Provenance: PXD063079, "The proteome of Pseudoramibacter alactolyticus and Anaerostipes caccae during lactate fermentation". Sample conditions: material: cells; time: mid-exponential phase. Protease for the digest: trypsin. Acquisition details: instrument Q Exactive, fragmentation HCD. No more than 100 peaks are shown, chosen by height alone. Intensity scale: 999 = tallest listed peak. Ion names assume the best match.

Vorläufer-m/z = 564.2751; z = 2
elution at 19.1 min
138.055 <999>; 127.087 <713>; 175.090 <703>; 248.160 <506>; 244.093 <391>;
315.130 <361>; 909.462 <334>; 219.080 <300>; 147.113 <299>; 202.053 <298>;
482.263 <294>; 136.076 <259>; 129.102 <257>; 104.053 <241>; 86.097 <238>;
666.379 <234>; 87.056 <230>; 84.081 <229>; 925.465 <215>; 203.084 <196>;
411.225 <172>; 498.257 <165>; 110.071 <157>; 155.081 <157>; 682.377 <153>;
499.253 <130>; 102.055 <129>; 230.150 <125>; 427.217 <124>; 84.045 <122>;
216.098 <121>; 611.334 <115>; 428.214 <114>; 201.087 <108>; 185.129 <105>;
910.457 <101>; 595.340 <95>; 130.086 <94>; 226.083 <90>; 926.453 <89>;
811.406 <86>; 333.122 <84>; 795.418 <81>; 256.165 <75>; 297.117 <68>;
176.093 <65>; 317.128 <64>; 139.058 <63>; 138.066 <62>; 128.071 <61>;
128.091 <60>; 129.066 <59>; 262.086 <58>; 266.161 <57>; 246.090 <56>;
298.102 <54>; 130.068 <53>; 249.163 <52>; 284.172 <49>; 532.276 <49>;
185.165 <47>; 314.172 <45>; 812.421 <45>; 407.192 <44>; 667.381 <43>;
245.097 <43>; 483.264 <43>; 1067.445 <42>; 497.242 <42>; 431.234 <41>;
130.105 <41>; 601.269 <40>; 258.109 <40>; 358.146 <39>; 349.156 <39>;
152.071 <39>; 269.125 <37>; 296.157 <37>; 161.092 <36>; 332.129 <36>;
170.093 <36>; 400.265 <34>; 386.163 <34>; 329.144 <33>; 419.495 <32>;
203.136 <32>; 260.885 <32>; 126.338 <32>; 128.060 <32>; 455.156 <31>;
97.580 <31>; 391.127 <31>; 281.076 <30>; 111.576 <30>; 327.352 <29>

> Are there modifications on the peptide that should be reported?
Yes. Reportable: oxidation on M2.

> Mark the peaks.
- 147.113: y1 +K
- 248.160: y2 +T
- 411.225: y3 +Y
- 482.263: y4 +A
- 595.340: y5 +I
- 666.379: y6 +A
- 795.418: y7 +E
- 909.462: y8 +N
- 219.080: b2 +AM[Oxidation]
- 333.122: b3 +N
- 129.102: y1-H2O
- 130.086: y1-NH3
- 230.150: y2-H2O
- 155.081: b2-CH4SO
- 269.125: b3-CH4SO
- 532.276: precursor-CH4SO++
- 256.165: int(AIA)
- 297.117: int(NEA-H2O)
- 314.172: int(EAI)
- 315.130: int(NEA)
- 391.127: int(M[Oxidation]NE)
- 428.214: int(NEAI)
- 84.045: immonium E-H2O
- 84.081: immonium K-NH3
- 86.097: immonium L/I
- 87.056: immonium N
- 102.055: immonium E
- 104.053: immonium M
- 136.076: immonium Y
- 130.105: y1-H2O iso1
- 249.163: y2 iso1
- 483.264: y4 iso1
- 667.381: y6 iso1

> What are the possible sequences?
AM[Oxidation]NEAIAYTK [0.99]

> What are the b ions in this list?
b2 and b3.

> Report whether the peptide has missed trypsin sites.
None.

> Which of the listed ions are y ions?
y1, y2, y3, y4, y5, y6, y7 and y8.